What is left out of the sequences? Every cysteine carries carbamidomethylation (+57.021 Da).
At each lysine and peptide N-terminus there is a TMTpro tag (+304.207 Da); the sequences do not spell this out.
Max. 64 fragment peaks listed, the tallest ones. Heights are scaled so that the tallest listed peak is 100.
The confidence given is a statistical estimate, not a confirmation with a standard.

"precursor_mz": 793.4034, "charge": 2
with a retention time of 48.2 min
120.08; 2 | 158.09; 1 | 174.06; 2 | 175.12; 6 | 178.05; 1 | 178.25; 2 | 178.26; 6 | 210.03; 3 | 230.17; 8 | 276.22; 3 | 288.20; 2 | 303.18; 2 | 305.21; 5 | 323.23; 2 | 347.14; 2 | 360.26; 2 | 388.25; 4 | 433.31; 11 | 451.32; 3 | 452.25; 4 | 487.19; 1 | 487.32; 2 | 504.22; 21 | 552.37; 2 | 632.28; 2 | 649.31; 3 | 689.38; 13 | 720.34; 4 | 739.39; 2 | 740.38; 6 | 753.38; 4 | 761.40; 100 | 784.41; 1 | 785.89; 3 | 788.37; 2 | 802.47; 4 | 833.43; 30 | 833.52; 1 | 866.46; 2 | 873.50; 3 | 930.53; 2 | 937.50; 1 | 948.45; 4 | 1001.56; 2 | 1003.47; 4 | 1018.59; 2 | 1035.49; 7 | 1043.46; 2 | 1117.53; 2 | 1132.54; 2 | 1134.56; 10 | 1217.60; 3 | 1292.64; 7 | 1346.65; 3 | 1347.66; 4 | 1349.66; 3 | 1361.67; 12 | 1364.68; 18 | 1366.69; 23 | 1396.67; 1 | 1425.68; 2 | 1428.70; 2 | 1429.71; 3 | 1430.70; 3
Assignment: M[+15.9949]VSDIAGAW[+31.9898]QR
Assignment confidence: 90%
Elemental formula: C61[13C]7H109N17[15N]2O22S
Explained intensity: 59%
Backbone bonds with an ion: 8 of 10
Source protein: Alpha-actinin-2 (Actn2, Q9JI91)
Species: Mus musculus
Measured neutral mass: 1584.792 Da
Ion assignments:
175.12,y1
303.18,y2
649.31,y5
720.34,y6
833.43,y7
948.45,y8
1035.49,y9
1134.56,y10
452.25,b1
753.38,b4
866.46,b5
937.50,b6
158.09,y1-NH3
504.22,y3-NH3
632.28,y5-NH3
1117.53,y10-NH3
487.32,b2-CH4SO
689.38,b4-CH4SO
802.47,b5-CH4SO
873.50,b6-CH4SO
930.53,b7-CH4SO
1001.56,b8-CH4SO
761.40,p-CH4SO²⁺
784.41,p-H2O²⁺
347.14,internal-GAW[+31.9898]
305.21,whole tag

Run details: The sample under study is from Mus musculus. The sample: material: heart. Protease for the digest: trypsin. Instrument: Orbitrap Fusion Lumos, HCD.